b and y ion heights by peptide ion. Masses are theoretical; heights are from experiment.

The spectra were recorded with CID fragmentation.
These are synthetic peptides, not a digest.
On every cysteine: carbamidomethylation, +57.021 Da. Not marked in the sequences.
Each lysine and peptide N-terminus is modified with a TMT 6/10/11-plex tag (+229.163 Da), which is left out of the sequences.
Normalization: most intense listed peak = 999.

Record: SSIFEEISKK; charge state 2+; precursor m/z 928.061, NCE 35
820.566: 999 y3
793.429: 829 b5
1338.803: 689 y7
1062.692: 609 y5
1035.556: 589 b7
1191.735: 470 y6
664.387: 450 b4
376.276: 440 y1
517.318: 420 b3
733.534: 400 y2
404.234: 360 b2
769.963: 330 y9²⁺
740.427: 300 b9²⁺
933.650: 300 y4
1538.919: 260 y9
1479.846: 210 b9
1451.887: 190 y8
669.905: 170 y7²⁺
1122.588: 170 b8
726.447: 160 y8²⁺
922.472: 160 b6
531.850: 140 y5²⁺
317.202: 100 b1
596.371: 30 y6²⁺

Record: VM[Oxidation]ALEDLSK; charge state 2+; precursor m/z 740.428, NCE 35
576.392: 999 y3
904.465: 649 b6
691.419: 200 y4
820.461: 170 y5
1151.618: 150 y8
376.276: 140 y1
329.239: 130 b1
463.308: 130 y2
789.438: 130 b5
933.545: 110 y6
1004.583: 110 y7
660.395: 100 b4
476.274: 80 b2
547.311: 80 b3
1017.549: 70 b7
1104.581: 60 b8

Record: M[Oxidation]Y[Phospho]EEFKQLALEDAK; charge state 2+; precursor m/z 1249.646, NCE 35
447.313: 999 y2
988.588: 509 y7
875.504: 500 y6
1116.646: 500 y8
1061.547: 480 y13²⁺
1026.494: 420 b12²⁺
376.276: 360 y1
562.340: 350 y3
804.466: 330 y5
691.382: 290 y4
1623.789: 270 b8
878.320: 240 b4
1382.647: 240 b6
1620.973: 230 y10
1694.827: 200 b9
968.980: 190 b11²⁺
1807.911: 190 b10
749.278: 180 b3
1473.904: 180 y9
1025.389: 160 b5
1510.705: 160 b7
1750.015: 150 y11
1936.953: 130 b11
847.917: 100 b9²⁺
904.459: 100 b10²⁺
737.456: 90 y9²⁺
940.032: 90 y12²⁺
377.206: 80 b1
558.827: 80 y8²⁺
812.398: 70 b8²⁺
810.990: 60 y10²⁺
755.856: 50 b7²⁺
620.235: 40 b2
1879.058: 40 y12
494.797: 10 y7²⁺

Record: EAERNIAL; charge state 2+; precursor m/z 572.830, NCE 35
507.283: 999 b7²⁺
415.222: 714 b5²⁺
471.764: 535 b6²⁺
358.200: 357 b4²⁺
586.367: 357 y5
786.447: 357 y7
359.213: 214 b1
430.250: 143 b2
715.394: 143 b4
203.139: 71 y2
829.437: 36 b5
942.521: 36 b6

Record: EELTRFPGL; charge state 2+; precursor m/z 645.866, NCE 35
589.346: 999 y5
429.748: 320 b5²⁺
580.319: 310 b8²⁺
488.255: 140 b2
803.477: 130 y7
601.339: 110 b3
932.520: 110 y8
286.176: 100 y3
503.282: 100 b6²⁺
359.213: 70 b1
433.245: 50 y4
690.393: 50 y6
702.387: 50 b4
858.488: 50 b5
402.242: 30 y7²⁺
551.808: 30 b7²⁺
1005.557: 20 b6

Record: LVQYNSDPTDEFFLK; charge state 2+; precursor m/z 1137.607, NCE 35
1049.547: 999 b7
1225.667: 879 y8
912.539: 280 y5
1362.674: 250 b10
570.381: 120 b3
783.497: 110 y4
847.488: 90 b5
376.276: 70 y1
442.323: 70 b2
636.428: 70 y3
1541.769: 70 y11
489.360: 60 y2
733.445: 60 b4
934.520: 60 b6
1491.716: 60 b11
1027.566: 50 y6
1340.694: 50 y9
1427.726: 50 y10
1898.937: 50 b14
1638.785: 40 b12
1704.832: 40 y12
1785.853: 40 b13
343.254: 30 b1
1247.647: 30 b9
1832.890: 20 y13
1931.959: 20 y14
916.949: 10 y13²⁺

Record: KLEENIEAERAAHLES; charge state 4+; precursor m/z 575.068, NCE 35
650.698: 999 b13³⁺
688.393: 290 b14³⁺
605.012: 210 b12³⁺
693.406: 70 b8²⁺
657.887: 40 b7²⁺
536.824: 30 b5²⁺
731.407: 30 b15³⁺
907.015: 30 b12²⁺
243.121: 20 y4²⁺
492.249: 20 y9²⁺
557.654: 20 b10³⁺
593.366: 20 b6²⁺
975.544: 20 b13²⁺
415.281: 10 b3²⁺
479.802: 10 b4²⁺
485.235: 10 y4
581.333: 10 b11³⁺
627.310: 10 y6

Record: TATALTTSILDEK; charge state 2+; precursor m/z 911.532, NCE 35
505.318: 999 y2
889.519: 989 b7
376.276: 789 y1
1317.746: 719 b11
1135.641: 599 y8
687.424: 500 b5
733.429: 500 y4
574.340: 460 b4
933.545: 400 y6
1034.593: 400 y7
846.513: 370 y5
1248.725: 340 y9
788.472: 300 b6
620.345: 270 y3
503.303: 250 b3
1319.762: 240 y10
1202.719: 220 b10
1420.810: 200 y11
1446.789: 200 b12
402.255: 170 b2
331.218: 150 b1
976.551: 130 b8
1491.847: 120 y12
1089.635: 100 b9
746.427: 30 y12²⁺
624.866: 20 y9²⁺
660.385: 20 y10²⁺
710.908: 10 y11²⁺

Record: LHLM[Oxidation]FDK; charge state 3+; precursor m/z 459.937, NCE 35
370.720: 999 b4²⁺
638.371: 919 y3
480.313: 809 b2
491.303: 430 y2
297.202: 420 b3²⁺
376.276: 330 y1
593.397: 300 b3
449.749: 260 y5²⁺
393.207: 220 y4²⁺
501.768: 140 b6²⁺
343.254: 90 b1
240.660: 80 b2²⁺
444.254: 80 b5²⁺
785.406: 70 y4
319.689: 30 y3²⁺
518.278: 20 y6²⁺
740.433: 20 b4

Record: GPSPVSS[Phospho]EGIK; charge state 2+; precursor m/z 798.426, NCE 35
376.276: 999 y1
675.424: 669 y4
546.381: 529 y3
1220.576: 420 b10
667.398: 310 b5
754.430: 280 b6
471.276: 260 b3
489.360: 170 y2
1125.575: 160 y8
1107.492: 140 b9
287.192: 130 b1
1050.471: 130 b8
655.334: 100 y10²⁺
929.454: 90 y6
1309.660: 80 y10
1028.523: 70 y7
1212.607: 70 y9
514.765: 60 y7²⁺
568.329: 50 b4
842.422: 50 y5
563.291: 30 y8²⁺
606.807: 30 y9²⁺
921.428: 20 b7

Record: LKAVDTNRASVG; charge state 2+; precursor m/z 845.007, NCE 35
985.645: 999 b5
704.369: 859 y7
757.956: 210 b10²⁺
807.491: 160 b11²⁺
700.512: 140 b2
678.922: 120 b8²⁺
989.501: 100 y10
771.549: 80 b3
870.618: 70 b4
673.883: 60 y11²⁺
714.440: 60 b9²⁺
819.396: 60 y8
1346.759: 60 y11
918.464: 40 y9
343.254: 30 b1
600.871: 30 b7²⁺
603.321: 30 y6
1200.735: 30 b7
1514.906: 30 b10
489.278: 20 y5
1086.692: 20 b6
543.850: 10 b6²⁺

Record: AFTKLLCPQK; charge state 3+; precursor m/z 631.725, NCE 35
566.878: 999 b6²⁺
601.387: 859 y3
646.894: 689 b7²⁺
761.418: 330 y4
510.336: 260 b5²⁺
796.984: 210 y9²⁺
376.276: 200 y1
453.794: 180 b4²⁺
723.449: 120 y8²⁺
301.207: 100 b1
549.323: 90 b3
504.334: 80 y2
759.449: 80 b9²⁺
874.502: 80 y5
448.276: 60 b2
1132.749: 60 b6
381.212: 50 y4²⁺
672.926: 30 y7²⁺
987.586: 30 y6
695.420: 20 b8²⁺
1019.665: 20 b5
1292.780: 20 b7

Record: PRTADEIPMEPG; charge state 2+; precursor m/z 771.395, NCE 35
685.353: 999 b10²⁺
1012.562: 330 b7
733.879: 100 b11²⁺
1369.698: 100 b10
530.228: 90 y5
620.831: 60 b9²⁺
899.478: 60 b6
555.311: 50 b8²⁺
506.785: 40 b7²⁺
1240.656: 30 b9
450.243: 20 b6²⁺
584.372: 20 b3
643.312: 20 y6
655.409: 20 b4